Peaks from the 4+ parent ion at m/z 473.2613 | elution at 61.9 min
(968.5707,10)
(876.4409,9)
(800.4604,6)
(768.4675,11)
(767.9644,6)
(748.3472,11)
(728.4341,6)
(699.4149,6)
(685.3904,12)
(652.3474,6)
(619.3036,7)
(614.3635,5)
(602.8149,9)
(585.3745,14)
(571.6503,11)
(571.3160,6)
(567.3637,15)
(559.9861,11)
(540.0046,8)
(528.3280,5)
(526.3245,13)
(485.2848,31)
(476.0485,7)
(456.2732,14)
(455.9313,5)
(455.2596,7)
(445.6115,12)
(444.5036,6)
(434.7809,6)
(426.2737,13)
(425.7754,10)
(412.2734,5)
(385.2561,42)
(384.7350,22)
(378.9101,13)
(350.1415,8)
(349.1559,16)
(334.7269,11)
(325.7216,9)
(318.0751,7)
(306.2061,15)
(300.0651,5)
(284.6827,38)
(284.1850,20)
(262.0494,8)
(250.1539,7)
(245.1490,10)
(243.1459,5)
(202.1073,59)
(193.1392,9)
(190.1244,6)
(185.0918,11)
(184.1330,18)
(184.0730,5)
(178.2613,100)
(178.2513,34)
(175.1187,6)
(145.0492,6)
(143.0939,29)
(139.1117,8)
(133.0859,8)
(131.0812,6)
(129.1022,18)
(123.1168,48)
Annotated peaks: {"175.1187": "y1", "385.2561": "y3", "585.3745": "y5", "699.4149": "y6", "800.4604": "y7", "614.3635": "y10 2+", "559.9861": "y14 3+", "444.5036": "y15 4+", "567.3637": "y5-H2O", "284.1850": "y5-H2O 2+", "456.2732": "y8-NH3 2+", "185.0918": "a2"}
Best hit: DPDVVHIWKTNSLPLR, probability 90%
Modifications: none; Calculated mass: 1889.0159 Da; Mass error: +0.1 ppm; Explained intensity: 17%; Cleavages seen: 8 of 15; Source protein: Plexin-C1 (PLXNC1, O60486); Position in protein: 1402-1417; Organism: Homo sapiens; Order not fixed by the main ion series: D3-H6, I7-K9, S12-L13, P14-L15

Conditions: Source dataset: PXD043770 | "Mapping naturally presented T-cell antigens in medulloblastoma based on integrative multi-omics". Sample: Homo sapiens. Recorded for this sample: material: brain tumor tissue; clinical group: medulloblastoma; extract: HLA class II immunoprecipitation (Tü39 and L243). A protease was not used on the sample before the peptides were measured. Mass spectrometer Orbitrap Fusion Lumos, fragmentation HCD.